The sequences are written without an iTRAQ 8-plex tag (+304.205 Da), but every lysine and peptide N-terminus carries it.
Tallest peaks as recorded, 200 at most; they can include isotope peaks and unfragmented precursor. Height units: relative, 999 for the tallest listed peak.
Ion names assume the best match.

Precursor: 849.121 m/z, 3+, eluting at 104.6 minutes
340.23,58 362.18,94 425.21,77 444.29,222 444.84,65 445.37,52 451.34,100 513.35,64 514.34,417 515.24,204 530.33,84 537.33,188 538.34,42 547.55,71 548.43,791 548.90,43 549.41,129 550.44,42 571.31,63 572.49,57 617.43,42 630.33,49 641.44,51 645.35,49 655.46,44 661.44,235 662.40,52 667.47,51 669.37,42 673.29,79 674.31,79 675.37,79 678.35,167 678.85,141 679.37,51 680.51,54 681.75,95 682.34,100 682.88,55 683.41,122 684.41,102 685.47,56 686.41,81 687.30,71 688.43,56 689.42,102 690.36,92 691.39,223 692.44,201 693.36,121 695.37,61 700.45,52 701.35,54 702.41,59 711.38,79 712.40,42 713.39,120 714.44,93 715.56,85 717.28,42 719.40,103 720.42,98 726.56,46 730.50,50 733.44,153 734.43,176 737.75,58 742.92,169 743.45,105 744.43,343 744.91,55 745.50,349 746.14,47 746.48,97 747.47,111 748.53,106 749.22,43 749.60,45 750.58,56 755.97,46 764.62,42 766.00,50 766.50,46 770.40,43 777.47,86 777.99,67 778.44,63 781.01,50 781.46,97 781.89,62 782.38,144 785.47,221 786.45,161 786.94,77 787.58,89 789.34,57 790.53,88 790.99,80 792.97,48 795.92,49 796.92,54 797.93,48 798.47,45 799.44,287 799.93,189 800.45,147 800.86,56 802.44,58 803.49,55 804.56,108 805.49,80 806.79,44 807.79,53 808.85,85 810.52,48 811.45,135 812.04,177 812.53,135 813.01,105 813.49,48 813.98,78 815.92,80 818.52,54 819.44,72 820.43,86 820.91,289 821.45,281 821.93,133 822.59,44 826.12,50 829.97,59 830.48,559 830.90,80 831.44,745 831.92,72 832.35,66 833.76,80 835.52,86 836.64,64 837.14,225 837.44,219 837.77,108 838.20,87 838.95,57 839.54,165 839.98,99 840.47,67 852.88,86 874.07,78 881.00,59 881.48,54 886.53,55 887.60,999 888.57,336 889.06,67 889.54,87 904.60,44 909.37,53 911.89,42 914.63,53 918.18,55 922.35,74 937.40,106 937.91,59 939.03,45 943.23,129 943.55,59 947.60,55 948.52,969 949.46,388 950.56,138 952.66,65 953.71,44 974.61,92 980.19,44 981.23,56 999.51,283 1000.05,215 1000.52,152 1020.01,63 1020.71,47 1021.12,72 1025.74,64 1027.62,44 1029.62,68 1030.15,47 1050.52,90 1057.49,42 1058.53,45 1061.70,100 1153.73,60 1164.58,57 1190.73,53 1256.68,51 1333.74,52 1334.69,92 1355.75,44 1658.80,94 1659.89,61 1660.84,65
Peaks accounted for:
- 444.29: y5^2+
- 451.34: y1
- 548.43: y2
- 661.44: y3
- 662.40: y3 iso1
- 678.35: b9^2+
- 686.41: b3
- 702.41: y10^2+
- 742.92: b10^2+
- 777.47: b11-18^2+
- 785.47: b4
- 790.53: y4
- 799.44: y12^2+
- 820.91: b12-18^2+
- 881.00: y13^2+
- 887.60: y5
- 888.57: y5 iso1
- 943.23: b14^2+
- 948.52: b5
- 949.46: b5 iso1
- 974.61: y6
- 999.51: b15^2+
- 1061.70: y7
- 1190.73: y8
- 1256.68: b8
- 1355.75: b9
- 1658.80: b12
- 1659.89: b12 iso1
ID: AM[Oxidation]YVYPPNVESSPELPK
Conf.: 99%
Molecular formula: C102[13C]14H181N25[15N]2O34S | Matched intensity: 29% | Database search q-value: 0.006 | Observed mass: 2544.341 Da

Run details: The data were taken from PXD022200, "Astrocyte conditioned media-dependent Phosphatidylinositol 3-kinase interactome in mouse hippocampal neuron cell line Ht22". Taxonomy: Mus musculus. Recorded for this sample: strain: Ht22; material: cells; extract: PI3K p85 immunoprecipitate; mixed channels: astrocyte conditioned media x3, cell-free media x3, blocking-peptide negative control. Peptides were generated by digestion with trypsin. Spectra were acquired by CID fragmentation; the instrument was Orbitrap Fusion. Fragment tolerance: 0.5 m/z.